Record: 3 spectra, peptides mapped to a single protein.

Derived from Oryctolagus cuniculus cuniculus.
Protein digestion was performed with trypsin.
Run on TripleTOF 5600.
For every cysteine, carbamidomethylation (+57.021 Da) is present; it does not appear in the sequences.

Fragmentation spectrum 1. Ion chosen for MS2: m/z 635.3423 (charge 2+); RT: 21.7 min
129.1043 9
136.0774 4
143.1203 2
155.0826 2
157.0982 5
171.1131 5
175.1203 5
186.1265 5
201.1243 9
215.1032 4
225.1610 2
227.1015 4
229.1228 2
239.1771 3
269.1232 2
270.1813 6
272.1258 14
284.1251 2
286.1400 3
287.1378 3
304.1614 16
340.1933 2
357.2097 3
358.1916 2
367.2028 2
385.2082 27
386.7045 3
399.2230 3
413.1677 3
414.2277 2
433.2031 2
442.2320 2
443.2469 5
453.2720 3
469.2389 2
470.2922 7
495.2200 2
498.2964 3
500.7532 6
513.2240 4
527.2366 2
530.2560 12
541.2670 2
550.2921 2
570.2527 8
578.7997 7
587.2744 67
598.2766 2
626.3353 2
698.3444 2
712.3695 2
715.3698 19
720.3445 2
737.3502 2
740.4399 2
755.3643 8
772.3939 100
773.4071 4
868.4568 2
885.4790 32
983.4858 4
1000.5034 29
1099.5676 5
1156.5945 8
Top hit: LGVDIGKGPEER - 99%
Peak identities: 143.1203: a2, 155.0826: int. GP, 157.0982: int. GV, 171.1131: b2, 175.1203: y1, 215.1032: int. VD, 227.1015: int. PE, 270.1813: b3, 272.1258: int. GVD, 284.1251: int. GPE, 286.1400: int. DIG, 287.1378: y2-NH3, 304.1614: y2, 358.1916: y6^2+, 367.2028: b4-H2O, 385.2082: b4, 386.7045: y7^2+, 413.1677: int. GPEE, 433.2031: y3, 443.2469: y8^2+, 498.2964: b5, 500.7532: y9^2+, 513.2240: y4-NH3, 530.2560: y4, 550.2921: y10^2+, 570.2527: y5-NH3, 578.7997: y11^2+, 587.2744: y5, 626.3353: precursor-H2O^2+, 698.3444: y6-NH3, 715.3698: y6, 740.4399: b8, 755.3643: y7-NH3, 772.3939: y7, 868.4568: y8-NH3, 885.4790: y8, 983.4858: y9-NH3, 1000.5034: y9, 1099.5676: y10, 1156.5945: y11

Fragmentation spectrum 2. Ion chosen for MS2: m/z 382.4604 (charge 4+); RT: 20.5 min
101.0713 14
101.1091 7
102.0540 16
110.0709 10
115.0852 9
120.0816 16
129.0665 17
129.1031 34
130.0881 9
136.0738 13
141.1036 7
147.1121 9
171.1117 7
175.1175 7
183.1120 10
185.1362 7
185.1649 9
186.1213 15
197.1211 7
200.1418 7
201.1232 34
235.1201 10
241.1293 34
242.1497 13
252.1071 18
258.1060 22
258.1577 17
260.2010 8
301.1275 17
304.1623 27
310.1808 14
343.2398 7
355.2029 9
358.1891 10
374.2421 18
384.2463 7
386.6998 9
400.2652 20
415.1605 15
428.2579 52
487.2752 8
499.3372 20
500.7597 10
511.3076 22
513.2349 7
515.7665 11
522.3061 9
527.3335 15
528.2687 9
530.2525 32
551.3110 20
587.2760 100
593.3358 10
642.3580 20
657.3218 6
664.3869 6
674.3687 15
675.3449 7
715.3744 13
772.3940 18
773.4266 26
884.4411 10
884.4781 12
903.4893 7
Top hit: TRLGVDIGKGPEER - 99%
Peak identities: 102.0540: Imm-E, 175.1175: y1, 186.1213: b3^2+, 241.1293: b2-NH3, 258.1577: b2, 304.1623: y2, 343.2398: a3, 358.1891: y6^2+, 386.6998: y7^2+, 400.2652: a4, 428.2579: b4, 499.3372: a5, 500.7597: y9^2+, 513.2349: y4-NH3, 527.3335: b5, 530.2525: y4, 587.2760: y5, 642.3580: b6, 715.3744: y6, 772.3940: y7

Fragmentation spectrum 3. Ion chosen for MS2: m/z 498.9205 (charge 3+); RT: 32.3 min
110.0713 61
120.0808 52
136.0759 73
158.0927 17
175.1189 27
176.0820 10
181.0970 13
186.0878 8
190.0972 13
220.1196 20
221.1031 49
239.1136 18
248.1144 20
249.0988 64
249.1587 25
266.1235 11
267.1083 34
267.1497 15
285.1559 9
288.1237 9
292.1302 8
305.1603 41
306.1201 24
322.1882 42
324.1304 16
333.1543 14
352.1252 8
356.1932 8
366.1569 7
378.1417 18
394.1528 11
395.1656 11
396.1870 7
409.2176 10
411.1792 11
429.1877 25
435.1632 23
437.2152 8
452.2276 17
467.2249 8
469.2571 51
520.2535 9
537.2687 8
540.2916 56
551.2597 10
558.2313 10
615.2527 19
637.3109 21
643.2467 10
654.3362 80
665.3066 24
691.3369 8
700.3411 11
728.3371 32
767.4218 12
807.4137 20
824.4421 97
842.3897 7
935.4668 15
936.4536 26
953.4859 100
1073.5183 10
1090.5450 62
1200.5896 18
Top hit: IYQHEGINAFFR - 99%
Peak identities: 110.0713: Imm-H, 120.0808: Imm-F, 136.0759: Imm-Y, 158.0927: y1-NH3, 175.1189: y1, 186.0878: int. NA, 239.1136: int. HE-CO, 249.0988: int. HE-H2O, 249.1587: a2, 266.1235: int. QH, 267.1083: int. HE, 285.1559: int. GIN, 292.1302: int. YQ, 305.1603: y2-NH3, 306.1201: int. HEG-H2O, 322.1882: y2, 324.1304: int. HEG, 333.1543: int. NAF, 356.1932: int. GINA, 395.1656: int. QHE, 429.1877: int. YQH, 437.2152: int. HEGI, 452.2276: y3-NH3, 469.2571: y3, 540.2916: y4, 558.2313: int. YQHE, 637.3109: y5-NH3, 654.3362: y5, 691.3369: y11^2+, 700.3411: a6, 728.3371: b6, 767.4218: y6, 807.4137: y7-NH3, 824.4421: y7, 935.4668: y8-H2O, 936.4536: y8-NH3, 953.4859: y8, 1073.5183: y9-NH3, 1090.5450: y9, 1200.5896: y10-H2O

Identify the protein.
ADP/ATP translocase (SLC25A31, G1T9T8).

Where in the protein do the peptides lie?
TRLGVDIGKGPEER (155-168), LGVDIGKGPEER (157-168), IYQHEGINAFFR (275-286).

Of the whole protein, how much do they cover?
Together they cover 26 out of 320 residues (8%).